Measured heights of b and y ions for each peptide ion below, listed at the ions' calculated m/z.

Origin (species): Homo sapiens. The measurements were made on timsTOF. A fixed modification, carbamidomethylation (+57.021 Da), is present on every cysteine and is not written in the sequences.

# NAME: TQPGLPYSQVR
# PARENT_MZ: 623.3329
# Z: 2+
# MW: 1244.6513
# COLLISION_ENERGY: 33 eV
#ProductMz,height,annotation
230.114,5,b2
274.187,7,y2
384.188,8,b4
402.246,7,y3
489.278,8,y4
497.272,4,b5
594.325,3,b6
652.341,3,y5
749.394,100,y6
757.388,2,b7
844.420,2,b8
862.478,3,y7
919.500,13,y8
972.479,3,b9
1016.552,54,y9

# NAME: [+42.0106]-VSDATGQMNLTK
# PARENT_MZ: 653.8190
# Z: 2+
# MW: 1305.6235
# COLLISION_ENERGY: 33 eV
#ProductMz,height,annotation
229.118,35,b2
248.160,48,y2
344.145,100,b3
361.245,63,y3
415.182,40,b4
475.287,18,y4
516.230,24,b5
573.251,23,b6
606.328,29,y5
701.310,19,b7
734.387,48,y6
791.408,54,y7
832.351,16,b8
892.456,65,y8
946.393,19,b9
963.493,19,y9
1059.478,19,b10
1078.520,52,y10
1160.525,14,b11
1165.552,22,y11

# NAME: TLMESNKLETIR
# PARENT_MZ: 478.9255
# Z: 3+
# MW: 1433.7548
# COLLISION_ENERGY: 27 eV
#ProductMz,height,annotation
380.240,100,y6(2+)
389.251,24,y3
437.261,87,y7(2+)
475.222,21,b4
480.777,79,y8(2+)
518.293,55,y4
545.299,87,y9(2+)
610.819,57,y10(2+)
631.377,53,y5
667.361,55,y11(2+)
759.472,17,y6
873.515,37,y7
960.547,36,y8
1089.590,25,y9

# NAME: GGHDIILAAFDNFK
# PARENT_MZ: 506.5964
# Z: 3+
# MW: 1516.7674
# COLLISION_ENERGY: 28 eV
#ProductMz,height,annotation
252.109,17,b3
294.181,21,y2
367.136,13,b4
408.224,33,y3
424.735,24,b9(2+)
480.220,56,b5
523.251,21,y4
593.304,100,b6
670.320,33,y5
706.388,29,b7
741.357,73,y6
777.425,16,b8
812.394,18,y7
848.462,27,b9
925.478,17,y8

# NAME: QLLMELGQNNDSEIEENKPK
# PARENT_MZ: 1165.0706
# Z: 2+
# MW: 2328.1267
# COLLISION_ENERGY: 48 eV
#ProductMz,height,annotation
372.261,49,y3
615.317,76,b5
728.401,100,b6
744.389,50,y6
1472.669,41,b13
1544.719,44,y13
1601.740,70,y14

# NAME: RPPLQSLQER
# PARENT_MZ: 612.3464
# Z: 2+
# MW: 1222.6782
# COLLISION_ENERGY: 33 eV
#ProductMz,height,annotation
304.162,50,y2
432.220,41,y3
464.298,48,b4
592.357,40,b5
632.336,80,y5
679.389,42,b6
760.395,33,y6
792.473,31,b7
920.531,22,b8
970.532,100,y8
1049.574,61,b9
1067.584,41,y9